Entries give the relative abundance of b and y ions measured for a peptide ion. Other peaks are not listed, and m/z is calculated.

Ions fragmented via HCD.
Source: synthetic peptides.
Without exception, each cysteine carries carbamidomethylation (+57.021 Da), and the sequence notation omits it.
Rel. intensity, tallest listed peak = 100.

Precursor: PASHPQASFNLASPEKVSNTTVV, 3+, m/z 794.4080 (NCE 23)
- 1083.035 100% [b21^2]
- 611.304 83% [b12^2]
- 575.786 81% [b11^2]
- 519.244 65% [b10^2]
- 217.155 46% [y2]
- 654.820 42% [b13^2]
- 1073.584 34% [y10]
- 1037.480 28% [b10]
- 1032.511 25% [b20^2]
- 1308.633 25% [b13]
- 881.450 25% [b17^2]
- 1221.601 24% [b12]
- 981.987 23% [b19^2]
- 776.369 15% [b8]
- 689.337 14% [b7]
- 1150.564 14% [b11]
- 1160.616 13% [y11]
- 924.966 11% [b18^2]
- 1132.569 9% [b22^2]
- 393.188 9% [b4]
- 537.295 7% [y10^2]
- 118.086 3% [y1]

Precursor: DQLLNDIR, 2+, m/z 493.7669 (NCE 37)
- 288.203 100% [y2]
- 244.093 59% [b2]
- 630.357 29% [y5]
- 743.441 26% [y6]
- 517.273 17% [y4]
- 175.119 16% [y1]
- 357.177 6% [b3]
- 403.230 5% [y3]
- 315.682 1% [y5^2]

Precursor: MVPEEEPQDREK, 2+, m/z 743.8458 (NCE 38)
- 772.395 100% [y6]
- 1256.575 42% [y10]
- 628.791 40% [y10^2]
- 1030.480 38% [y8]
- 1159.523 26% [y9]
- 901.437 24% [y7]
- 432.257 23% [y3]
- 386.701 7% [y6^2]
- 231.116 7% [b2]
- 580.265 6% [y9^2]
- 547.283 4% [y4]
- 675.342 4% [y5]
- 515.744 2% [y8^2]
- 147.113 2% [y1]
- 276.155 1% [y2]
- 678.326 1% [y11^2]
- 451.222 1% [y7^2]

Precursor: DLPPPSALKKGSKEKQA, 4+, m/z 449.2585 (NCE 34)
- 490.288 100% [y14^3]
- 522.638 55% [y15^3]
- 686.401 40% [y13^2]
- 734.928 25% [y14^2]
- 457.937 23% [y13^3]
- 229.118 20% [b2]
- 438.251 11% [y8^2]
- 747.400 9% [y7]
- 594.359 8% [y11^2]
- 218.114 8% [y2]
- 637.875 7% [y12^2]
- 346.208 6% [y3]
- 502.298 5% [y9^2]
- 875.495 4% [y8]
- 475.251 3% [y4]
- 526.307 3% [b15^3]
- 374.203 2% [y7^2]
- 603.346 2% [y5]
- 558.840 2% [y10^2]
- 1003.589 1% [y9]
- 460.266 1% [b9^2]
- 372.896 1% [y10^3]

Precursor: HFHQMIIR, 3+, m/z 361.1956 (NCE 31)
- 401.287 100% [y3]
- 532.328 75% [y4]
- 175.119 70% [y1]
- 285.135 66% [b2]
- 288.203 65% [y2]
- 275.630 47% [b4^2]
- 660.386 37% [y5]
- 422.194 29% [b3]
- 211.600 29% [b3^2]
- 550.252 14% [b4]
- 399.226 14% [y6^2]
- 341.150 7% [b5^2]
- 681.293 3% [b5]
- 472.760 3% [y7^2]
- 201.147 2% [y3^2]
- 794.377 1% [b6]

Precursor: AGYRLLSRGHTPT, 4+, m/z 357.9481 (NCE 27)
- 217.118 100% [y2]
- 453.249 37% [y12^3]
- 556.310 34% [b10^2]
- 371.209 10% [b10^3]
- 404.891 8% [b11^3]
- 381.219 7% [b7^2]
- 129.066 7% [b2]
- 434.242 6% [y11^3]
- 318.166 6% [y3]
- 487.780 4% [b9^2]
- 120.066 3% [y1]
- 379.888 2% [y10^3]
- 437.242 2% [b12^3]
- 561.314 2% [b5]
- 606.833 2% [b11^2]
- 434.735 1% [y8^2]
- 491.277 1% [y9^2]
- 974.553 1% [b9]
- 224.619 1% [b4^2]
- 378.193 1% [y7^2]

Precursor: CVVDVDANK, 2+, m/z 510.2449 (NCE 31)
- 760.384 100% [y7]
- 260.106 53% [b2]
- 661.315 45% [y6]
- 546.288 25% [y5]
- 332.193 20% [y3]
- 261.156 19% [y2]
- 447.220 18% [y4]
- 859.452 8% [y8]
- 359.175 7% [b3]
- 147.113 6% [y1]
- 474.202 5% [b4]
- 688.297 1% [b6]
- 573.270 1% [b5]
- 380.695 1% [y7^2]

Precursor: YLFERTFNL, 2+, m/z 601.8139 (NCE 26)
- 926.473 100% [y7]
- 277.155 28% [b2]
- 779.405 16% [y6]
- 957.483 14% [b7]
- 1039.557 11% [y8]
- 246.145 7% [y2]
- 1071.526 7% [b8]
- 650.362 5% [y5]
- 536.267 5% [b8^2]
- 132.102 4% [y1]
- 463.740 4% [y7^2]
- 810.414 3% [b6]
- 709.367 2% [b5]
- 424.223 2% [b3]
- 520.282 1% [y8^2]
- 393.213 1% [y3]

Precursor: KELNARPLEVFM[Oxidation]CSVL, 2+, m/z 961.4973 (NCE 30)
- 895.950 100% [b15^2]
- 846.416 92% [b14^2]
- 722.884 83% [b12^2]
- 712.410 67% [b6]
- 1150.658 60% [b10]
- 1051.589 58% [b9]
- 802.900 53% [b13^2]
- 649.367 52% [b11^2]
- 1297.726 36% [b11]
- 478.233 27% [y4]
- 832.929 26% [y14^2]
- 922.547 25% [b8]
- 575.833 22% [b10^2]
- 371.229 17% [b3]
- 231.170 15% [y2]
- 526.298 14% [b9^2]
- 625.268 14% [y5]
- 1444.762 11% [b12]
- 258.145 10% [b2]
- 556.309 7% [b5]
- 1210.585 6% [y10]
- 772.337 5% [y6]
- 485.272 4% [b4]
- 318.202 4% [y3]
- 132.102 3% [y1]

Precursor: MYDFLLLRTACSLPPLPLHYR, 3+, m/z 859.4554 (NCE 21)
- 496.787 100% [y8^2]
- 992.568 65% [y8]
- 1584.791 19% [b13]
- 736.357 17% [b12^2]
- 895.515 15% [y7]
- 841.426 11% [b14^2]
- 792.899 9% [b13^2]
- 897.496 6% [y15^2]
- 685.378 5% [y5]
- 1141.628 4% [y19^2]
- 783.375 4% [b6]
- 954.038 3% [y16^2]
- 1010.580 3% [y17^2]
- 692.841 3% [b11^2]
- 410.138 2% [b3]

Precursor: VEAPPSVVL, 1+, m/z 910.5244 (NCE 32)
- 611.376 100% [y6]
- 680.361 13% [b7]
- 514.324 7% [y5]
- 682.413 5% [y7]
- 779.430 5% [b8]
- 300.155 4% [b3]
- 581.293 3% [b6]
- 397.208 3% [b4]
- 229.118 3% [b2]
- 494.261 1% [b5]
- 231.170 1% [y2]

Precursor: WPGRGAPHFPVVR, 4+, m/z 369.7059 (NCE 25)
- 470.309 100% [y4]
- 430.579 42% [y12^3]
- 235.658 31% [y4^2]
- 617.377 14% [y5]
- 373.256 9% [y3]
- 175.119 8% [y1]
- 309.192 7% [y5^2]
- 274.187 6% [y2]
- 430.220 6% [b8^2]
- 645.365 3% [y12^2]
- 625.320 2% [b6]
- 398.228 1% [y11^3]
- 361.690 1% [b7^2]
- 336.172 1% [b9^3]
- 754.436 1% [y6]
- 426.248 1% [y7^2]
- 287.149 1% [b8^3]
- 722.373 1% [b7]
- 284.139 1% [b2]

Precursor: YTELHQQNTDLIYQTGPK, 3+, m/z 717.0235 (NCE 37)
- 693.357 100% [y6]
- 402.235 65% [y4]
- 301.187 56% [y3]
- 147.113 55% [y1]
- 244.166 50% [y2]
- 806.441 43% [y7]
- 530.293 27% [y5]
- 644.304 19% [b5]
- 919.525 18% [y8]
- 772.362 17% [b6]
- 1230.539 17% [b10]
- 265.118 14% [b2]
- 900.421 13% [b7]
- 1343.623 8% [b11]

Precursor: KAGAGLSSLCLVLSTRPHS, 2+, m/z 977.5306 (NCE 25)
- 925.009 100% [b18^2]
- 913.483 56% [y18^2]
- 877.965 51% [y17^2]
- 684.342 50% [y6]
- 797.426 48% [y7]
- 945.482 44% [b10]
- 1169.609 38% [y10]
- 896.495 31% [y8]
- 340.162 29% [y3]
- 585.336 27% [b7]
- 498.303 26% [b6]
- 785.452 26% [b9]
- 1456.758 24% [y13]
- 1058.566 22% [b11]
- 1157.635 21% [b12]
- 597.310 18% [y5]
- 328.198 16% [b4]
- 1369.726 15% [y12]
- 1270.719 15% [b13]
- 807.953 14% [b16^2]
- 1282.694 13% [y11]
- 496.263 13% [y4]